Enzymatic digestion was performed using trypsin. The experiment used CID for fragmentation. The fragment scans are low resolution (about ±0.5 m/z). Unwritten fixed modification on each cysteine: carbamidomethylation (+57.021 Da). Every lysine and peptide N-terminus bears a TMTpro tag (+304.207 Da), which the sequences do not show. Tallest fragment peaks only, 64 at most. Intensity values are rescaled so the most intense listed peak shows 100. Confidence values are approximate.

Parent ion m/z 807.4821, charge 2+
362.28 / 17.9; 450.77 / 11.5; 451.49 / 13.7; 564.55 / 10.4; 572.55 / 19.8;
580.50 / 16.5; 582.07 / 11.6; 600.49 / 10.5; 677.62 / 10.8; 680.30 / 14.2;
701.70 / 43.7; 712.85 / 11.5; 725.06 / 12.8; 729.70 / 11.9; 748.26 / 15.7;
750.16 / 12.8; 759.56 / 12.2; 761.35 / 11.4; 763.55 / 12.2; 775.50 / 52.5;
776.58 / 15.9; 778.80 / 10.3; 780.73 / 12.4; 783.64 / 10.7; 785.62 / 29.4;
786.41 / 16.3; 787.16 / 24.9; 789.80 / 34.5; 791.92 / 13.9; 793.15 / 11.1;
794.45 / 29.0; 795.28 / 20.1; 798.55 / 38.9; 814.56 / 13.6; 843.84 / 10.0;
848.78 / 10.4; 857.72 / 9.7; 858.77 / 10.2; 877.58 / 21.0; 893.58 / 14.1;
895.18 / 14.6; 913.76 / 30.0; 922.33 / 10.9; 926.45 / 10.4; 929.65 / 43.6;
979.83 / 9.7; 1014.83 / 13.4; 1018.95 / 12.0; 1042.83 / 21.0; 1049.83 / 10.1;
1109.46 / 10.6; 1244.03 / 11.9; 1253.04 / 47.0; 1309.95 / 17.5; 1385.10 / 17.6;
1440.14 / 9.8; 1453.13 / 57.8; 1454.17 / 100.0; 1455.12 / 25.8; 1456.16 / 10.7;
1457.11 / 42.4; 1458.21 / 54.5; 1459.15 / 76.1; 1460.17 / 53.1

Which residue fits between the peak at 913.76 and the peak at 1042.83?
A residue mass of 129.04, that of glutamate (E), matches the observed gap of 129.07.

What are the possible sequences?
  GPLEVTLTQPVR 0.99

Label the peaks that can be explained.
mz,ion
1253.04,y11
701.70,b4
798.55,precursor-H2O^2+
913.76,y8
1042.83,y9
572.55,b3
362.28,b1
814.56,y7
1014.83,b7
1244.03,b9
600.49,y5
1440.14,b11

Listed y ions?
y5, y7, y8, y9 and y11.

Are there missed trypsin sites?
None were missed.